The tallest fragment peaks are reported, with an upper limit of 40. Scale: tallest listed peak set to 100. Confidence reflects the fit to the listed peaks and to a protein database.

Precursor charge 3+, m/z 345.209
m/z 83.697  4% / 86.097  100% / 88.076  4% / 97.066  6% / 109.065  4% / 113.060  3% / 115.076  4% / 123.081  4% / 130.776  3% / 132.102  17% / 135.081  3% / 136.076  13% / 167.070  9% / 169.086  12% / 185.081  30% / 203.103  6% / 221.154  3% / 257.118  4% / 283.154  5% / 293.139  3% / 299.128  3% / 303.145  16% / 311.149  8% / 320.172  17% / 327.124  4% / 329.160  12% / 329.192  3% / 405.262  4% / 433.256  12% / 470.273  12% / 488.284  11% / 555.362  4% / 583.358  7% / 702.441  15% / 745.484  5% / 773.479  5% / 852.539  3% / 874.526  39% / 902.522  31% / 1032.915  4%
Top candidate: YRIIRAEL (99%)
Modified residues: none
Theoretical neutral mass: 1032.6080 Da
Matched intensity: 68%
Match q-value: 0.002
From protein: Protein phosphatase 1 regulatory subunit 3B (PPP1R3B, Q86XI6)
Position in protein: 230-237
Protein's organism: Homo sapiens
Precursor neutral mass: 1032.605 Da
Stretches of unproven order: Y1-R2
Annotated peaks: Imm-L/I at 86.10, y1 at 132.10, Imm-Y at 136.08, b2-NH3 at 303.15, b2 at 320.17, a3 at 405.26, b3 at 433.26, y4-H2O at 470.27, y4 at 488.28, y5-H2O at 583.36, b5 at 702.44, a6 at 745.48, b6 at 773.48, y7-H2O at 852.54, a7 at 874.53, b7 at 902.52

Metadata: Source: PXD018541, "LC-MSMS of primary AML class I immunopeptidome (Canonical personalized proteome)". This one is from Homo sapiens. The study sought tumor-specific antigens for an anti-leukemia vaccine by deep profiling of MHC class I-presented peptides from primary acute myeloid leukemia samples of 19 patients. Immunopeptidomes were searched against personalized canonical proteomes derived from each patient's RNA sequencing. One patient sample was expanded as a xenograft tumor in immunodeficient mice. Experimental condition: material: leukemic blasts; clinical group: acute myeloid leukemia; extract: MHC class I peptides. These peptides were analyzed without prior protease digestion. The instrument in this experiment was Q Exactive HF.